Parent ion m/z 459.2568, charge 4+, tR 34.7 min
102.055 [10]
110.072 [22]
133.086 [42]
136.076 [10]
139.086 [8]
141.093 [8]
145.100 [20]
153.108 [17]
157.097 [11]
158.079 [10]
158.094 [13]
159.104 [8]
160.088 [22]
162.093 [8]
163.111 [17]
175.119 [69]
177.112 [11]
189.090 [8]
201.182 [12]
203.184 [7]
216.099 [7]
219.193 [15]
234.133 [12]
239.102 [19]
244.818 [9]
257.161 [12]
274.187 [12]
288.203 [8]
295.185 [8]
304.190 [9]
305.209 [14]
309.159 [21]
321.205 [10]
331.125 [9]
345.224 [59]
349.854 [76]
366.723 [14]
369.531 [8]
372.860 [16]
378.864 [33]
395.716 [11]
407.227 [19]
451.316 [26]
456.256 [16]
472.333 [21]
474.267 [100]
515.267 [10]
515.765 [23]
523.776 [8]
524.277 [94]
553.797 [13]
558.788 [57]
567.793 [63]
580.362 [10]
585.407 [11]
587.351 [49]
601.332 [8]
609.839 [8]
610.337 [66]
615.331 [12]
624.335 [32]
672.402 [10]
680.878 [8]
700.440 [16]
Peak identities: {"175.119": "y1", "274.187": "y2", "345.224": "y3", "474.267": "y4", "587.351": "y5", "700.440": "y6", "366.723": "b3++", "244.818": "b3+++", "524.277": "b6++", "349.854": "b6+++", "567.793": "b7++", "378.864": "b7+++", "624.335": "b8++", "680.878": "b9++", "158.094": "y1-NH3", "257.161": "y2-NH3", "456.256": "y4-H2O", "515.267": "b6-H2O++", "515.765": "b6-NH3++", "558.788": "b7-H2O++", "615.331": "b8-H2O++", "102.055": "immonium E"}
Proposed peptides:
1. [+304.2054]-RRDEADSLLEAVR [99%]
Mods: an iTRAQ 8-plex tag on the N-terminus
Molecular formula: C69[13C]7H132N25[15N]O26
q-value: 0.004
Source protein: Transporter (C7M84_011403, A0A3R7M2U7)
Position in protein: 572-584
Protein's organism: Penaeus vannamei
Observed mass: 1832.998 Da
Order not fixed by the main ion series: R1-D3, E4-D6

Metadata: The specimen is from Penaeus vannamei. Sample details: material: hepatopancreas; treatment: white spot syndrome virus infection; time: 12 h post infection. The digesting enzyme was trypsin. The spectra were recorded on Q Exactive HF.